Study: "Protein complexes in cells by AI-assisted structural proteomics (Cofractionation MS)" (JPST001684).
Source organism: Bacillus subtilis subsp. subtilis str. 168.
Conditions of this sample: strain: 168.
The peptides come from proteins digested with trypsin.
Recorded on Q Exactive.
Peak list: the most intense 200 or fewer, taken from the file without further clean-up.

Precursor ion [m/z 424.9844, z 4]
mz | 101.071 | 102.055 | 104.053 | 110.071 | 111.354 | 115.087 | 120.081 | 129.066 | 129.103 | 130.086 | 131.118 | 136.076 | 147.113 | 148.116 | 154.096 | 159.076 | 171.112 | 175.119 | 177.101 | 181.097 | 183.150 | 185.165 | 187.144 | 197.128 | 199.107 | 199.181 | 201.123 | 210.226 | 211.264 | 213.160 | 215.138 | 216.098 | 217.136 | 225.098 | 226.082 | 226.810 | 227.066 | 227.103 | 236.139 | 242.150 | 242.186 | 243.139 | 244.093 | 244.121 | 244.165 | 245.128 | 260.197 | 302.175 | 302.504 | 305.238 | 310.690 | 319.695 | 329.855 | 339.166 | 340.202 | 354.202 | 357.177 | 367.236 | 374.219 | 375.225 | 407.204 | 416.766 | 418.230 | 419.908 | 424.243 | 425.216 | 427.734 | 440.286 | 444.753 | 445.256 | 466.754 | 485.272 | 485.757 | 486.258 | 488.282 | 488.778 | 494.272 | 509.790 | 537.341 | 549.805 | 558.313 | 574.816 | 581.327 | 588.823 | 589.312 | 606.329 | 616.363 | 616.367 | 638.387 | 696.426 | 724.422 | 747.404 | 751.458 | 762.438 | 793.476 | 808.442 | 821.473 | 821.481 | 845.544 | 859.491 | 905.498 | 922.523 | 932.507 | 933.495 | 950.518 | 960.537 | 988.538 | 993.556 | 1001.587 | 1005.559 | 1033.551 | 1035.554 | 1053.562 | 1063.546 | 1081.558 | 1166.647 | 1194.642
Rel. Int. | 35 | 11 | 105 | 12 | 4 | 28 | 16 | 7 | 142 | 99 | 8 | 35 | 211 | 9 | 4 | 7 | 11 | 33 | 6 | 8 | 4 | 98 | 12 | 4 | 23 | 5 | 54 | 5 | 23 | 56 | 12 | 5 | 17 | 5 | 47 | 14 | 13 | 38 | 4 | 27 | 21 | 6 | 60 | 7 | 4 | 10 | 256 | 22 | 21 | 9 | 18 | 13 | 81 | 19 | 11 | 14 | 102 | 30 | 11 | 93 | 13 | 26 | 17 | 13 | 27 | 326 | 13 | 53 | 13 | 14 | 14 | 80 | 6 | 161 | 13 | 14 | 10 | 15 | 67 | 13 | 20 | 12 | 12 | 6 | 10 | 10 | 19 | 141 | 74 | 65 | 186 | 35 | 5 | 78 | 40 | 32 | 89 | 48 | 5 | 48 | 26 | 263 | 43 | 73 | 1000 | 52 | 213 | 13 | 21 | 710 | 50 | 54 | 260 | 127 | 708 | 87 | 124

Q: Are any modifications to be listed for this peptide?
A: None.

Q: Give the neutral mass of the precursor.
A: The value is 1695.908 Da, the product of (m/z − 1.00728) and 4.

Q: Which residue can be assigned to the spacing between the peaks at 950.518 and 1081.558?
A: The difference is 131.040, which corresponds to methionine (M), residue mass 131.040.

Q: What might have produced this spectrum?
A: RGRKPEPEMLQDLK
Probability correct: 99%
Not ruled out: n/a

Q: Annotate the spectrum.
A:
b8	950.518
b9	1081.558
a8	922.523
a9	1053.562
y2	260.197
y1	147.113
b6	724.422
y4-NH3	486.258
y1-H2O	129.103
y5	616.367
b9-H2O	1063.546
b10	1194.642
immonium M	104.053
int. LQD	357.177
y1-NH3	130.086
y3	375.225
b7	821.473
a10	1166.647
y4-H2O	485.272
b8-NH3	933.495
a6	696.426
int. QD	244.093
b8-H2O	932.507
a7	793.476
int. PE	227.103
y6	747.404
immonium Q	101.071
int. LQ	242.150
int. PE-CO	199.107
y2-H2O	242.186
b6-NH3++	354.202
b8-H2O++	466.754
immonium E	102.055
b10-NH3++	589.312
y1 13C	148.116
b10-H2O++	588.823
y4-H2O++	243.139
int. QD-CO	216.098

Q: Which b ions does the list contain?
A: b6, b7, b8, b9 and b10.

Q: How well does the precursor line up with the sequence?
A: A theoretical m/z of 424.9845 puts the error at -0.3 ppm.

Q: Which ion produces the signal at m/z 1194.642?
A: m/z 1194.642 is due to b10, that is, the first 10 residues (RGRKPEPEML), charge 1+.